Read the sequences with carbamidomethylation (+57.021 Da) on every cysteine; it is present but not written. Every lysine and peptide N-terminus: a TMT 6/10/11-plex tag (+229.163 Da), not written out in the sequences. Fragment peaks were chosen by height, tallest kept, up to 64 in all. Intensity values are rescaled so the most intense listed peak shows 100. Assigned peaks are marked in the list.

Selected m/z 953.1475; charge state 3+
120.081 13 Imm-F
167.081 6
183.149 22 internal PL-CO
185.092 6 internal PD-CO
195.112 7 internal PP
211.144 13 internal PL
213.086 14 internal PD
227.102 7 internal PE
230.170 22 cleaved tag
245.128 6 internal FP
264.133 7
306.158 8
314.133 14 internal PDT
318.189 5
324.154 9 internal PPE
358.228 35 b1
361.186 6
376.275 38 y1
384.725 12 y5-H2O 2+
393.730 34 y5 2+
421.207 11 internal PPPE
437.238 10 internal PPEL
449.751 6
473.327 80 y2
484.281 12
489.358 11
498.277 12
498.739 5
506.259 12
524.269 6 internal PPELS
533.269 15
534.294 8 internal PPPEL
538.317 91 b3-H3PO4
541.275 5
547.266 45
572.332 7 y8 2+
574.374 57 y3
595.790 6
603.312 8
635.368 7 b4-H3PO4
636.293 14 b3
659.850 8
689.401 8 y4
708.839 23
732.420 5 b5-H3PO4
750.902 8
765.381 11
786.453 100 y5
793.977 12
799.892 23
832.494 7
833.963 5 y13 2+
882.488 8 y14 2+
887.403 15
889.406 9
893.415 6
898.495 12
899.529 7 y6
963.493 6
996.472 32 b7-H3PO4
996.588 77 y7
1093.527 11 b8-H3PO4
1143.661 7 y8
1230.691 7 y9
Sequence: QPT(ph)PPPS(ph)PPPELSFPLPDTPK
Confidence: 99%
Mods: phosphorylation on T3 and phosphorylation on S7 | Formula: C121[13C]8H201N25[15N]2O41P2 | Calculated monoisotopic mass: 2856.4158 Da | Mass error: +1.7 ppm | Bond coverage: 13 of 20 | Protein: Apoptotic chromatin condensation inducer 1b (acin1b, F1Q511) | Location: 317-337 | Species: Danio rerio | Neutral mass: 2856.421 Da | Order not fixed by the main ion series: P2-T3, P4-S7, P9-L12

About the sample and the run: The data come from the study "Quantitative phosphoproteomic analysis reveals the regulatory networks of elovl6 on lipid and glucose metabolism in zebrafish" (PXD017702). Derived from Danio rerio. Recorded for this sample: material: liver; extract: IMAC phosphopeptide enrichment; tmt mix: wild type and elovl6 knockout livers. Proteins were digested with trypsin. Run on Q Exactive Plus, fragmented with HCD.